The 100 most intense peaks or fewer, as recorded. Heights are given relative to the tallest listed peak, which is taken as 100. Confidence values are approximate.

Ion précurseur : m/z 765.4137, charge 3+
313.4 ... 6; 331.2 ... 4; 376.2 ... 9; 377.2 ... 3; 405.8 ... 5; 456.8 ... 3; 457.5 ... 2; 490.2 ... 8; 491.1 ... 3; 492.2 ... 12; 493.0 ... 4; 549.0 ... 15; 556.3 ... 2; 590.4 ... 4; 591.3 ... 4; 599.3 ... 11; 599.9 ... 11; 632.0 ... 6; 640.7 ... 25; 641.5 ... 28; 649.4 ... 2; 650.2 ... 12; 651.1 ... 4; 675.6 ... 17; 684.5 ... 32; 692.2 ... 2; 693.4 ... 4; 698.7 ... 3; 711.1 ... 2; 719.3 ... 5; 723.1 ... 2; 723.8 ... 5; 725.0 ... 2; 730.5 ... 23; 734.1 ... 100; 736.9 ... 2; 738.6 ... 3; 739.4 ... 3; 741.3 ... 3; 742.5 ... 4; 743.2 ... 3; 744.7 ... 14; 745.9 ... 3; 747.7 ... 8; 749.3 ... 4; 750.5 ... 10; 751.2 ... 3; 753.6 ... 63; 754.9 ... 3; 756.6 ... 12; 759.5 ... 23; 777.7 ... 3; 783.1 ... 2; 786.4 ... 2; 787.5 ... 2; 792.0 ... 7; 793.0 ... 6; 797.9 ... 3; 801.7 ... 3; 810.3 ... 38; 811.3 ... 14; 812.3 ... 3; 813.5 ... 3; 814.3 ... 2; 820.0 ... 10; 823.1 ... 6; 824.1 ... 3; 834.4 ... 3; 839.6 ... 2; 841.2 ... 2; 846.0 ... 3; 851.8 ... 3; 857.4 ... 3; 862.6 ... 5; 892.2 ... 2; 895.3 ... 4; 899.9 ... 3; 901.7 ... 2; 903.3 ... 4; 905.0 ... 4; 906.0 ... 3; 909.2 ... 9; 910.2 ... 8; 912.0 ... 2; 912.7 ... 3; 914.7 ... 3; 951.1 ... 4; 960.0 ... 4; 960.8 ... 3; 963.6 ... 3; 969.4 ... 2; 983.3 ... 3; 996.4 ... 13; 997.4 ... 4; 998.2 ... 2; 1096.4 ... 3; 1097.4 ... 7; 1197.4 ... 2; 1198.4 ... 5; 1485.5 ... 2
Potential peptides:
* [+229.1629]-TPGASLGVALTTSVC[+57.0215]C[+57.0215]NK[+229.1629] (0.99)
Modified residues: a TMT 6/10/11-plex tag on the N-terminus, carbamidomethylation on C15, carbamidomethylation on C16 and a TMT 6/10/11-plex tag on K18
Calculated mass: 2293.2176 Da
Precursor error: +0.7 ppm
Share of listed intensity explained: 46%
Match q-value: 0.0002
Source protein: Glutamate receptor-interacting protein 1 (Grip1, Q925T6)
Residues: 258-275
Observed mass: 2293.219 Da
Stretches of unproven order: P2-A4, S5-G7, V8-A9
Assigned peaks: 376.2 y1 +K[+229.1629]; 490.2 y2 +N; 650.2 y3 +C[+57.0215]; 810.3 y4 +C[+57.0215]; 909.2 y5 +V; 996.4 y6 +S; 1097.4 y7 +T; 1198.4 y8 +T; 741.3 y11++ +VAL; 331.2 b1 +[+229.1629]-T; 556.3 b4 +PGA; 492.2 b9++; 549.0 b10++ +L; 599.3 b11++ +T; 640.7 b12-H2O++; 684.5 b13-H2O++; 734.1 b14-H2O++; 759.5 parent-H2O+++; 377.2 y1 isotope; 491.1 y2 isotope; 651.1 y3 isotope; 811.3 y4 isotope; 997.4 y6 isotope

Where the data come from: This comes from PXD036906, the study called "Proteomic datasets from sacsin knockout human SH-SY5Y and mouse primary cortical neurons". Sample: Mus musculus. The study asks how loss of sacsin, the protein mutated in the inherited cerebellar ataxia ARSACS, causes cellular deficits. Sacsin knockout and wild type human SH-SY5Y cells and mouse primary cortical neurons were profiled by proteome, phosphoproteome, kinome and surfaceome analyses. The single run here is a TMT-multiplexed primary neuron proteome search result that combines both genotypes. The digest was prepared with trypsin. The method of fragmentation was CID. MS2 resolution: low (0.5 m/z tolerance).